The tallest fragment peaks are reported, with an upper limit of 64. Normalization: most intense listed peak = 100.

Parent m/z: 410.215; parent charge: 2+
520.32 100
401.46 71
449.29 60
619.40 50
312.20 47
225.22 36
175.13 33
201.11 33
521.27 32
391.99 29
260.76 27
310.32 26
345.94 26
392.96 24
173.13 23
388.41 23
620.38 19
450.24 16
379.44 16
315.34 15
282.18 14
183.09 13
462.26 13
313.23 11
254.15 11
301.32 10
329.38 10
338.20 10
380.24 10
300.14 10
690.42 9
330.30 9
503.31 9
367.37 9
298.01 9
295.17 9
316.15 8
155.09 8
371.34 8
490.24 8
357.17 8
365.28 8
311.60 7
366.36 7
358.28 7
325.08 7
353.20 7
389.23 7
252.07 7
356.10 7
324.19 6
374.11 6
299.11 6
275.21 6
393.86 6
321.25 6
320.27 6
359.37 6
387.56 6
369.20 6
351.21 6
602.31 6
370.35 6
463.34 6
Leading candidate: EAVAHHR
Confidence: 0.99
Calculated mass: 818.4147 Da
Explained intensity: 62%
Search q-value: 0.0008
Peaks accounted for: 173.13 [a2] | 175.13 [y1] | 183.09 [b2-H2O] | 201.11 [b2] | 260.76 [y4++] | 282.18 [b3-H2O] | 295.17 [y2-NH3] | 300.14 [b3] | 310.32 [y5++] | 312.20 [y2] | 345.94 [y6++] | 353.20 [b4-H2O] | 371.34 [b4] | 401.46 [parent-H2O++] | 449.29 [y3] | 450.24 [y3 13C] | 490.24 [b5-H2O] | 503.31 [y4-NH3] | 520.32 [y4] | 521.27 [y4 13C] | 602.31 [y5-NH3] | 619.40 [y5] | 620.38 [y5 13C] | 690.42 [y6]

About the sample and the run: Recorded for this sample: organism: enrichment culture (Acetobacterium wieringae and Comamonas sp.); material: cells; medium: H2/bicarbonate minimal medium; treatment: no isoprene; time: 10 days. The proteins underwent trypsin digestion. How were the spectra acquired? On Orbitrap Fusion Lumos, using HCD. Fragment tolerance: 0.5 m/z.